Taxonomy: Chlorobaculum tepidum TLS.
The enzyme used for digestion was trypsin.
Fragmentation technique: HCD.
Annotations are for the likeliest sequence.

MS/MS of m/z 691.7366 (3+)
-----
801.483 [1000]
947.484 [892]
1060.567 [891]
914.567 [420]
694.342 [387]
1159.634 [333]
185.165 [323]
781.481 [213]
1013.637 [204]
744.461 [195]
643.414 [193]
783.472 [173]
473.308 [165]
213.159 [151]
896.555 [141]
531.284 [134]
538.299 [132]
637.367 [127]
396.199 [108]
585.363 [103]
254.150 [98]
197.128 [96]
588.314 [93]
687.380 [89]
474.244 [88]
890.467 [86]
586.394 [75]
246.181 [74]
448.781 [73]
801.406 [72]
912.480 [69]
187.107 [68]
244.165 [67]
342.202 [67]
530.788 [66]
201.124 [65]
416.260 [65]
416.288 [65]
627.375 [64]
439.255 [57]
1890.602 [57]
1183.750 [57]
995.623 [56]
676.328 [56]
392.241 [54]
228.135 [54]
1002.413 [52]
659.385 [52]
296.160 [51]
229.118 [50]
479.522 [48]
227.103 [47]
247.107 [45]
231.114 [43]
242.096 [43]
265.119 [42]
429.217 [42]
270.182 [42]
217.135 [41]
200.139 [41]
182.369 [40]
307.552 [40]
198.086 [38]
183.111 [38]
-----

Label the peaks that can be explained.
| m/z | ion |
|---|---|
| 185.17 | int(IV-28) |
| 197.13 | int(PV) |
| 213.16 | int(IV) |
| 228.14 | int(GLG) |
| 246.18 | y2 |
| 254.15 | int(PVG) |
| 270.18 | int(VGI) |
| 392.24 | y9-18^2 |
| 396.20 | b7^2 |
| 416.29 | y4 |
| 448.78 | y10-18^2 |
| 473.31 | y5 |
| 474.24 | b9^2 |
| 530.79 | b10^2 |
| 586.39 | y6 |
| 643.41 | y7 |
| 676.33 | b6-18 |
| 694.34 | b6 |
| 744.46 | y8 |
| 783.47 | y9-18 |
| 801.48 | y9 |
| 890.47 | b8 |
| 896.56 | y10-18 |
| 914.57 | y10 |
| 947.48 | b9 |
| 995.62 | y11-18 |
| 1013.64 | y11 |
| 1060.57 | b10 |
| 1159.63 | b11 |
| 1183.75 | y13 |

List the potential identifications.
KTTAEYPVGIVLGTGLGGLVK
How sure: high, 99%
Other possibilities: none found

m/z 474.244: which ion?
At m/z 474.244 the ion is b9^2, which denotes the first 9 residues (KTTAEYPVG), charge 2+.

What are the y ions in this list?
y2, y4, y5, y6, y7, y8, y9, y10, y11 and y13.

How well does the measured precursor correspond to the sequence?
Error in ppm: -0.1 (calculated m/z 691.7367).

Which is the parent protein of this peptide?
Purine nucleoside phosphorylase (deoD, Q8KBH2), residues 18 to 38.